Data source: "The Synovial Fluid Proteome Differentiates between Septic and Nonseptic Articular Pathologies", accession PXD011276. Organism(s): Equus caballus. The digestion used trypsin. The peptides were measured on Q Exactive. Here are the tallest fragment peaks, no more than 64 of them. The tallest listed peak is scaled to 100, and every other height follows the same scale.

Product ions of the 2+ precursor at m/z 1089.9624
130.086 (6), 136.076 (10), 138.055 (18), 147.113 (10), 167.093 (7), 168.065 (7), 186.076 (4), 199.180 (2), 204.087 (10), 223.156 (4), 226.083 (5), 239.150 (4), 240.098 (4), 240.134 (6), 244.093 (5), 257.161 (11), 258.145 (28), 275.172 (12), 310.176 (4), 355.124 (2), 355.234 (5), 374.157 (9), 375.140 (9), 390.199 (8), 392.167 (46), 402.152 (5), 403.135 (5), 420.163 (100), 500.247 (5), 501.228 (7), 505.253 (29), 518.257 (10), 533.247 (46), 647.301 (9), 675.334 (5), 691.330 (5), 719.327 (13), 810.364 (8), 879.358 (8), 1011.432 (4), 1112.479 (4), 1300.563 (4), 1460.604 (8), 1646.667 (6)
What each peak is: {"y1": 147.113, "y2": 275.172, "y3": 390.199, "y4": 518.257, "y5": 647.301, "y6": 810.364, "y8": 1011.432, "y9": 1112.479, "y11": 1300.563, "y12": 1460.604, "y13": 1646.667, "b2": 226.083, "b4": 420.163, "b5": 533.247, "b6": 719.327, "b7": 879.358, "y1-NH3": 130.086, "y2-H2O": 257.161, "y2-NH3": 258.145, "y4-H2O": 500.247, "y4-NH3": 501.228, "b4-H2O": 402.152, "b4-NH3": 403.135, "a4": 392.167, "a5": 505.253, "a6": 691.330, "internal QD": 244.093, "Y immonium": 136.076}
Top hit: QD(-h2o)GHLWC(cam)STTSNYEQDQK
How sure: moderate, 75%